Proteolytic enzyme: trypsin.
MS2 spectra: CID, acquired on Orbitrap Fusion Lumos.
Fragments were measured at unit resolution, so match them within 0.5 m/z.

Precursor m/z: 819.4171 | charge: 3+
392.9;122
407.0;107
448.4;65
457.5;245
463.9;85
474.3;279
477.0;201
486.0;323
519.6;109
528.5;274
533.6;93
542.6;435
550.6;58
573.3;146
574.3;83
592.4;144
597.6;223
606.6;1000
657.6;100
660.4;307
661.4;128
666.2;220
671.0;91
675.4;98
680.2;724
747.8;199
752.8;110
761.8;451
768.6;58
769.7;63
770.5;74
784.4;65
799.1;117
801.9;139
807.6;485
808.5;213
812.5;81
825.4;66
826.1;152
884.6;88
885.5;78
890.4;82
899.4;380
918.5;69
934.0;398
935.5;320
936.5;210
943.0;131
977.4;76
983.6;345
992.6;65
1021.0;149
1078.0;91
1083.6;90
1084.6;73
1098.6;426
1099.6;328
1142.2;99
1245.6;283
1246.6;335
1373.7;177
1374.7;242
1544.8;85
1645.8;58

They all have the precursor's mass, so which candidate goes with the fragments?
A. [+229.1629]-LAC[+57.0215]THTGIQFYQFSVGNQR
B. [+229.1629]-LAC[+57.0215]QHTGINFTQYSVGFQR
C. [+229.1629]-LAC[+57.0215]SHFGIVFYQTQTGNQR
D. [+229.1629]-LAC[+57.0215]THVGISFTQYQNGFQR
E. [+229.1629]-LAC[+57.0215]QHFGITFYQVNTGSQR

Option A. Matched b and y fragment ions: 23 for A, 3 for B, 6 for C, 7 for D and 4 for E.

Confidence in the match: 0.99
Ion assignments: 606.6: b9(2+), 680.2: b10(2+), 807.6: y7, 761.8: b11(2+), 542.6: b8(2+), 1098.6: y9, 899.4: b13(2+), 1099.6: y9 iso1, 486.0: b7(2+), 935.5: y8, 660.4: y6, 1245.6: y10, 474.3: y4, 457.5: b6(2+), 597.6: b9-H2O(2+), 808.5: y7 iso1, 936.5: y8 iso1, 1373.7: y11, 1021.0: b16(2+), 573.3: y5, 661.4: y6 iso1, 407.0: b5(2+), 675.4: b4, 671.0: b10-H2O(2+), 1078.0: b17(2+), 1083.6: b8, 812.5: b5, 1084.6: b8 iso1, 918.5: y8-NH3, 825.4: b12(2+), 784.4: a5